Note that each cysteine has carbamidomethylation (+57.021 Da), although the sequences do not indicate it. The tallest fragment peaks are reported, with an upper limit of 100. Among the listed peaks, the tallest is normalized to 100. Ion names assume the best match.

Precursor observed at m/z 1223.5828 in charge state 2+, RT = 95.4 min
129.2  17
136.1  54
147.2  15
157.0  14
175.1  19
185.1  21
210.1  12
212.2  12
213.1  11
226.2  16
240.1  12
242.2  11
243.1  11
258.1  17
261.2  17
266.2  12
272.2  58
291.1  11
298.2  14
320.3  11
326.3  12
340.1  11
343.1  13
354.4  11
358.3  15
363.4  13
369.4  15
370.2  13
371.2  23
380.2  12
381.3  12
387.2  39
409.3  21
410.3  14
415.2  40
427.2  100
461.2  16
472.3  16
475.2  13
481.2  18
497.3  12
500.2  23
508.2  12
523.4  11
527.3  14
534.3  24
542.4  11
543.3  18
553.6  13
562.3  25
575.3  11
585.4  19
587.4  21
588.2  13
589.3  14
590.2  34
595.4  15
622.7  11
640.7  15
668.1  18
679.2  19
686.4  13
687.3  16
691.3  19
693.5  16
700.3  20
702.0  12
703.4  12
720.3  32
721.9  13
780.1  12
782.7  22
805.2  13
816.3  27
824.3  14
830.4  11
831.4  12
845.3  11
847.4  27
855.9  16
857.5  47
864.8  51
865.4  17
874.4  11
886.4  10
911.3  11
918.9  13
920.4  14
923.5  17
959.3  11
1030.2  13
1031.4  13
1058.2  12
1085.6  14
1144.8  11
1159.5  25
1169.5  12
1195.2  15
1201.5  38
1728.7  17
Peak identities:
136.1,Y immonium
175.1,y1
272.2,y2
371.2,y3
427.2,b4
534.3,y4
562.3,a5
590.2,b5
700.3,b6-H2O
703.4,y5-NH3
720.3,y5
857.5,y6
864.8,y14 2+
1201.5,y9
1728.7,y14
Assignment: [-17.0265]-QLSDYQPGPYIGTWHWYVPR (0.99)
Mods: cyclisation to pyroglutamate on the N-terminus | Monoisotopic mass: 2445.1542 Da | Matched intensity: 30% | Bonds covered: 10 of 19 | Residues the ladder does not order: Q1-D4, P7-I11, G12-W14

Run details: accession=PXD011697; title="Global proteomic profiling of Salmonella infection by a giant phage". Sample origin: Salmonella phage SPN3US. Recorded for this sample: material: cells; medium: M9CA medium with glucose. enzyme=trypsin. Instrument for these spectra: Orbitrap Fusion Lumos. The fragment scans are low resolution (about ±0.5 m/z).